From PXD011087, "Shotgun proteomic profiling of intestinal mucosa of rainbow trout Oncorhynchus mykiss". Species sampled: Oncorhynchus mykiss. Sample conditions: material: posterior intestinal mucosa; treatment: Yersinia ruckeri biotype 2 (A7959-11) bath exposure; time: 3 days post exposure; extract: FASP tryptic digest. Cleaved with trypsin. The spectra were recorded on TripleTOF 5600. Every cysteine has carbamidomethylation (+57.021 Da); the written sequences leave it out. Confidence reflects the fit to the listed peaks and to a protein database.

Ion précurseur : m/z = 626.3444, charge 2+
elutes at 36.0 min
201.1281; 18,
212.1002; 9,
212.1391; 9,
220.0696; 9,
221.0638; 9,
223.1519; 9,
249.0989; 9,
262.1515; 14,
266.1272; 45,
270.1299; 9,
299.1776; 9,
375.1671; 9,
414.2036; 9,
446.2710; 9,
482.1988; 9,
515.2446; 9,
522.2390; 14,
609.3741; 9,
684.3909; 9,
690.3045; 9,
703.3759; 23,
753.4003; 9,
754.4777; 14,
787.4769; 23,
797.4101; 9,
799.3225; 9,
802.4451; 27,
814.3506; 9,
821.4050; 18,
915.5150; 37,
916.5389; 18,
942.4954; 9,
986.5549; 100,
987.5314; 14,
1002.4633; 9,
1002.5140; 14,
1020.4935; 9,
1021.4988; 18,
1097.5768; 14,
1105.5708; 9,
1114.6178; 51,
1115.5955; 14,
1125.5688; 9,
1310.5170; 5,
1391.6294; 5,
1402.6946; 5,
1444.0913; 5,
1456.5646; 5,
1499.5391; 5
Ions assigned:
262.15,y2
446.27,y4
703.38,y6
802.45,y7
915.52,y8
986.55,y9
1114.62,y10
266.13,b2
1097.58,y10-NH3
249.10,b2-NH3
ID: HQALVQEIASR
Confidence: 0.99
Next best: nothing close
PTMs: none
Formula: C53H90N18O17
Precursor error: +0.9 ppm
Intensity explained: 45%
Bond coverage: 7 of 10
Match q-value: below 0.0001
Protein: Calponin-homology (CH) domain-containing protein (GSONMT00068557001, A0A060W7P5)
Position in protein: 3026-3036